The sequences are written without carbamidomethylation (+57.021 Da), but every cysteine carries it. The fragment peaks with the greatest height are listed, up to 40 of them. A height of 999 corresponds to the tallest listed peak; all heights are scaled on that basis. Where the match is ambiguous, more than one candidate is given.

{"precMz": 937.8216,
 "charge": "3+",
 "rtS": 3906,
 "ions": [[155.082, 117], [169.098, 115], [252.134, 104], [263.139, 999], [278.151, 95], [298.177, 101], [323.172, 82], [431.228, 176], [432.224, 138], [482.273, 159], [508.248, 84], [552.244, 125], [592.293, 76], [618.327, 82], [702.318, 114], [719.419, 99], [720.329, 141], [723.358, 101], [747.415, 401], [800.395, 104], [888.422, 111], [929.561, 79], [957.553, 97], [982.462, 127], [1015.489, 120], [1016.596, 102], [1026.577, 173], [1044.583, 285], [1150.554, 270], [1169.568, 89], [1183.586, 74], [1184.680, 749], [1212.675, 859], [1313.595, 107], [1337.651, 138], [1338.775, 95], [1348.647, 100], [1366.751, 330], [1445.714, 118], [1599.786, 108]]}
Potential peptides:
  DRPLPPAPLSPAPGPPTPAPESHTPAPF: fairly confident, 90%
Monoisotopic mass: 2810.4392 Da
Matched intensity: 81%
Protein: Microtubule-associated protein 1A (MAP1A, P78559)
Location: 1849-1876
Protein's organism: Homo sapiens
Ions assigned: y2 at 263.14, y4 at 431.23, y9 at 982.46, y11 at 1150.55, y13 at 1348.65, y14 at 1445.71, y14(2+) at 723.36, y16 at 1599.79, y16(2+) at 800.40, b4 at 482.27, b7 at 747.42, b9 at 957.55, b10 at 1044.58, b12 at 1212.68, b14 at 1366.75, b10-H2O at 1026.58, a7 at 719.42, a9 at 929.56, a10 at 1016.60, a12 at 1184.68, int(PG) at 155.08, int(PA) at 169.10, int(PGP) at 252.13, int(PLS) at 298.18, int(PAPG) at 323.17, int(PESHT) at 552.24

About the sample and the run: Source species: Homo sapiens. Sample details: clinical group: histologically normal; time: adult; material: frontal cortex; extract: basic reversed-phase peptide fractionation; method: basic reversed-phase fractionation, LTQ Orbitrap Elite; fraction: 09. These are HCD spectra.